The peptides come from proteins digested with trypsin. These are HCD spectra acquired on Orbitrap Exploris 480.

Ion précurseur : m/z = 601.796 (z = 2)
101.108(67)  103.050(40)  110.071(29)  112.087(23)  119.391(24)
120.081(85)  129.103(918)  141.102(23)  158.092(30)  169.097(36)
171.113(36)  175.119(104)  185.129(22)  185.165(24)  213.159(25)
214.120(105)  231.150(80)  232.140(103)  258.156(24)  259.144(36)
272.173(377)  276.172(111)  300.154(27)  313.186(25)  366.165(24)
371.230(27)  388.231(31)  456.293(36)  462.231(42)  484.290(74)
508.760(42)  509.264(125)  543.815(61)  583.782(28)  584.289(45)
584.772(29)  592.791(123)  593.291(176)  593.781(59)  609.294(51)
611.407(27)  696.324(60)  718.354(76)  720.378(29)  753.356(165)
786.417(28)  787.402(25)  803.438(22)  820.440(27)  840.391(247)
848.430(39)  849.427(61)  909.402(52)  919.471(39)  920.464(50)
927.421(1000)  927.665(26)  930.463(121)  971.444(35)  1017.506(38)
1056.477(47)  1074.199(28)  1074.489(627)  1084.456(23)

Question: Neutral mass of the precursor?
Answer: The neutral mass is 1201.577 Da, from (m/z − 1.00728) × 2.

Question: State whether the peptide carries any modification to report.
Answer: No reportable modification.

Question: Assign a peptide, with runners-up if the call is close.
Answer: KFSSGSFTEGR
Probability correct: 99%

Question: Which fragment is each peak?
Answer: [(175.119, "y(1)"), (232.140, "y(2)"), (462.231, "y(4)"), (609.294, "y(5)"), (696.324, "y(6)"), (753.356, "y(7)"), (840.391, "y(8)"), (927.421, "y(9)"), (1074.489, "y(10)"), (276.172, "b(2)"), (971.444, "b(9)"), (158.092, "y(1)-17"), (909.402, "y(9)-18"), (1056.477, "y(10)-18"), (258.156, "b(2)-18"), (259.144, "b(2)-17"), (101.108, "a(1)"), (592.791, "parent-18(2+)"), (593.291, "parent-17(2+)"), (112.087, "imm(R-17)"), (120.081, "imm(F)")]

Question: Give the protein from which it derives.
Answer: Adenylyl-sulfate reductase subunit alpha (aprA, A0A6N7ITY8, Desulfofundulus thermobenzoicus), residues 435 to 445 (other genes whose proteins hold it: 1).

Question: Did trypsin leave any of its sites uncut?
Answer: 1, C-terminal to K1.

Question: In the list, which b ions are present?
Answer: b2 and b9.